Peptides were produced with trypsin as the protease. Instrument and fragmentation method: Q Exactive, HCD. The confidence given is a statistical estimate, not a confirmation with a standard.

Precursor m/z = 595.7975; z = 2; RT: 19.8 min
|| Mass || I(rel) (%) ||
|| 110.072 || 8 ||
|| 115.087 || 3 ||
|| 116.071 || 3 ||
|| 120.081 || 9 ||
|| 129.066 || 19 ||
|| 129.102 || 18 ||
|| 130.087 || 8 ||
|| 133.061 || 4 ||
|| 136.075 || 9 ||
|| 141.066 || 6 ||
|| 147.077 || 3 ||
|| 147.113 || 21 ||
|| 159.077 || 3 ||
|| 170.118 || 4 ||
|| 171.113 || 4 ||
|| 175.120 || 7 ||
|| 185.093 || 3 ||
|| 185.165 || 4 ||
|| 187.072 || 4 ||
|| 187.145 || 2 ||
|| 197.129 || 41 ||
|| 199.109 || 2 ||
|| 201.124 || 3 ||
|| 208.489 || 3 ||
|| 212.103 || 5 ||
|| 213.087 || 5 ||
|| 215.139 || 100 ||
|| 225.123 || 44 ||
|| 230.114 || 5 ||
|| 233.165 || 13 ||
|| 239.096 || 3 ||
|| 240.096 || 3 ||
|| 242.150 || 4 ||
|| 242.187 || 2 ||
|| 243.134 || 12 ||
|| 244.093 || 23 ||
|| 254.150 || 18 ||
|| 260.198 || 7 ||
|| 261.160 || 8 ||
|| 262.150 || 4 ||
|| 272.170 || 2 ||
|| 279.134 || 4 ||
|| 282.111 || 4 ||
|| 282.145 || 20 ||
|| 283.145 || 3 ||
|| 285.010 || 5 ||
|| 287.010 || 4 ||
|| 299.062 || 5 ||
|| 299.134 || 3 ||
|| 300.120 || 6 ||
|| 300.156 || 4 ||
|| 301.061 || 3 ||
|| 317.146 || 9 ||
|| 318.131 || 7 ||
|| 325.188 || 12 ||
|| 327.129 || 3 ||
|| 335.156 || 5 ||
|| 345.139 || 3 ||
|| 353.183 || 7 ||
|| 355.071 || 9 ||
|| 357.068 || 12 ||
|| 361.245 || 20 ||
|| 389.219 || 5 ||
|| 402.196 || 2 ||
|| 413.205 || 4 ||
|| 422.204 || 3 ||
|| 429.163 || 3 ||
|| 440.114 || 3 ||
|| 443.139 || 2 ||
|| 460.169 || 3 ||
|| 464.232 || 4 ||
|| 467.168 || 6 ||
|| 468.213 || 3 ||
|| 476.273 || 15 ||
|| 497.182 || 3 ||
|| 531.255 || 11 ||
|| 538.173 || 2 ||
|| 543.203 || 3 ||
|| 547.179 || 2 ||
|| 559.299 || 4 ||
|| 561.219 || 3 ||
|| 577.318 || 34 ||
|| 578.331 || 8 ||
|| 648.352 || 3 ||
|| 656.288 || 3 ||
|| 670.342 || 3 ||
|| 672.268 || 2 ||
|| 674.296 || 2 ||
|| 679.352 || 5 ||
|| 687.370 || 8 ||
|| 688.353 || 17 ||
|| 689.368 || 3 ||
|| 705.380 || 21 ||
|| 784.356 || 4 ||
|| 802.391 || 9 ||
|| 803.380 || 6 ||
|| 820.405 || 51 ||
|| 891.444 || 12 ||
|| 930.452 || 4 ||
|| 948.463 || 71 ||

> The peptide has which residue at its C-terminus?
K, that is, lysine.

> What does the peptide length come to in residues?
It contains 11 residues.

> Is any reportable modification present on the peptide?
No.

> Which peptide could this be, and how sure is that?
ELGADQTDTLK
Confidence in the match: 0.99

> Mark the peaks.
129.066 [int(GA)]; 129.102 [y(1)-H2O]; 130.087 [y(1)-NH3]; 147.113 [y(1)]; 159.077 [int(AD-CO)]; 171.113 [int(LG)]; 187.072 [int(AD)]; 212.103 [int(QT-H2O)]; 215.139 [a(2)]; 225.123 [b(2)-H2O]; 230.114 [int(QT)]; 242.150 [int(LGA)]; 242.187 [y(2)-H2O]; 243.134 [b(2)]; 244.093 [int(DQ)]; 260.198 [y(2)]; 282.145 [b(3)-H2O]; 300.120 [int(TDT-H2O)]; 300.156 [b(3)]; 318.131 [int(TDT)]; 327.129 [int(DQT-H2O)]; 345.139 [int(DQT)]; 353.183 [b(4)-H2O]; 361.245 [y(3)]; 402.196 [y(7)-NH3^2+]; 460.169 [int(DQTD)]; 468.213 [b(5)-H2O]; 476.273 [y(4)]; 577.318 [y(5)]; 687.370 [y(6)-H2O]; 688.353 [y(6)-NH3]; 705.380 [y(6)]; 802.391 [y(7)-H2O]; 803.380 [y(7)-NH3]; 820.405 [y(7)]; 891.444 [y(8)]; 930.452 [y(9)-H2O]; 948.463 [y(9)]

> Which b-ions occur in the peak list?
b2 and b3.